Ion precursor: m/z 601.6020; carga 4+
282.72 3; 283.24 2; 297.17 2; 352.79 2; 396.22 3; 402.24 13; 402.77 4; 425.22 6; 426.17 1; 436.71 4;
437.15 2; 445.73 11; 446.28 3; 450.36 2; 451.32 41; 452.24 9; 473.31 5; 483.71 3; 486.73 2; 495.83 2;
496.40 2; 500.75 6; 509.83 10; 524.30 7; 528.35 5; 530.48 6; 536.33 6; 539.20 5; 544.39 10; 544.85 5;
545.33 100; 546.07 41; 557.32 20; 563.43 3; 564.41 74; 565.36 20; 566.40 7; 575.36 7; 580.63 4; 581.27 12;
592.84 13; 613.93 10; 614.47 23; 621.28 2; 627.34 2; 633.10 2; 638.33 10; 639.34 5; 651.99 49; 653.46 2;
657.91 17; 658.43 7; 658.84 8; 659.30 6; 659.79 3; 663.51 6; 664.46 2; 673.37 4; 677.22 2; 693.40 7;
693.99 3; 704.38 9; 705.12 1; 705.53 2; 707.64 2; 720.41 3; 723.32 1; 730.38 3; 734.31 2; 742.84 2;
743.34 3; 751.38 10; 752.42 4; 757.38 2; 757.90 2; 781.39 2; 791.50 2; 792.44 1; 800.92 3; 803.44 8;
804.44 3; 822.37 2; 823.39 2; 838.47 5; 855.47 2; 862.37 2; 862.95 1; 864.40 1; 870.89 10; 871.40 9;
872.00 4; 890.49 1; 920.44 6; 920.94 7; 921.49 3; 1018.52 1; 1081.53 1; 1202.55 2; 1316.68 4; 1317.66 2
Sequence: (tmtpro)-AAGAEVSQALNPAQQVIK(tmtpro) (0.99)
Molecular formula: C93[13C]14H181N25[15N]4O32 | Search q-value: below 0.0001 | Measured neutral mass: 2402.379 Da | Residues whose order the peaks leave open: A1-A4, L10-N11, P12-Q14
Marked peaks: 451.32 = y1 +K(tmtpro); 564.41 = y2 +I; 282.72 = y2++; 663.51 = y3 +V; 791.50 = y4 +Q; 396.22 = y4++; 544.39 = y7++ +PAQ; 657.91 = y9++ +LN; 693.40 = y10++ +A; 757.38 = y11++ +Q; 800.92 = y12++ +S; 575.36 = b4; 704.38 = b5 +E; 803.44 = b6 +V; 402.24 = b6++; 445.73 = b7++ +S; 509.83 = b8++ +Q; 545.33 = b9++ +A; 1316.68 = b11 +LN; 870.89 = b15++; 557.32 = b4-H2O; 592.84 = b10-H2O++; 452.24 = y1 13C; 565.36 = y2 13C; 664.46 = y3 13C; 792.44 = y4 13C; 804.44 = b6 13C; 1317.66 = b11 13C

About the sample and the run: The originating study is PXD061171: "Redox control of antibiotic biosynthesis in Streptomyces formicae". The analysed material came from Streptomyces formicae. Sample details: material: whole-cell biomass; medium: SFM agar; time: 5 days growth. The enzyme used for digestion was trypsin. Acquisition details: instrument Orbitrap Eclipse, fragmentation CID. Expect fragment mass errors of up to 0.5 m/z.